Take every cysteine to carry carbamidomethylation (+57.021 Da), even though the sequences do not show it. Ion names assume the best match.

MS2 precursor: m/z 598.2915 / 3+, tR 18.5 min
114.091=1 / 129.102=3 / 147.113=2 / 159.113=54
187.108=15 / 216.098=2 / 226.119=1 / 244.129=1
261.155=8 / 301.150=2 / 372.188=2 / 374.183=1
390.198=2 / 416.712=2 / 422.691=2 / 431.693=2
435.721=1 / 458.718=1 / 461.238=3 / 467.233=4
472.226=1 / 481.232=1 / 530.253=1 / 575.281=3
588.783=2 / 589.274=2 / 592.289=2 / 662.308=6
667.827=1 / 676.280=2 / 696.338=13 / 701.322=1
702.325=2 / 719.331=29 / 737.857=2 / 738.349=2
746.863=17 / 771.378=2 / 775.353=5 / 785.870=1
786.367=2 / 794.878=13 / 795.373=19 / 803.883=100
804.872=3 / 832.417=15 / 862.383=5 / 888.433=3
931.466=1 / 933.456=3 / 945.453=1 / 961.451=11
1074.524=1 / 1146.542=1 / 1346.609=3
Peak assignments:
| m/z | ion |
|---|---|
| 803.883 | y15^2 |
| 159.113 | a2 |
| 719.331 | y7 |
| 795.373 | y15-NH3^2 |
| 746.863 | y14^2 |
| 187.108 | b2 |
| 832.417 | y8 |
| 794.878 | y15-H2O^2 |
| 696.338 | y13^2 |
| 961.451 | b9 |
| 261.155 | y2 |
| 662.308 | y6 |
| 862.383 | b8 |
| 129.102 | y1-H2O |
| 933.456 | a9 |
| 575.281 | y5 |
| 461.238 | y4 |
| 431.693 | b8^2 |
| 301.150 | b3 |
| 592.289 | precursor-H2O^3 |
| 390.198 | y3 |
| 738.349 | y14-NH3^2 |
| 416.712 | y8^2 |
| 422.691 | b8-H2O^2 |
| 147.113 | y1 |
| 737.857 | y14-H2O^2 |
| 216.098 | NT internal |
| 372.188 | y3-H2O |
| 472.226 | b9-H2O^2 |
| 701.322 | y7-H2O |
| 244.129 | y2-NH3 |
| 481.232 | b9^2 |
| 667.827 | y12^2 |
Match: SVNTGRSCVLGSNAENK
Est. probability: 0.99
Modifications: only the fixed ones; Chemical formula: C70H121N25O28S; Precursor mass error: -0.4 ppm; Bonds covered: 13 of 16; Measured neutral mass: 1791.853 Da; Order not fixed by the main ion series: S1-V2, R6-C8

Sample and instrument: Experimental condition: run type: standard. Fragmentation used: HCD. Source: synthetic peptides.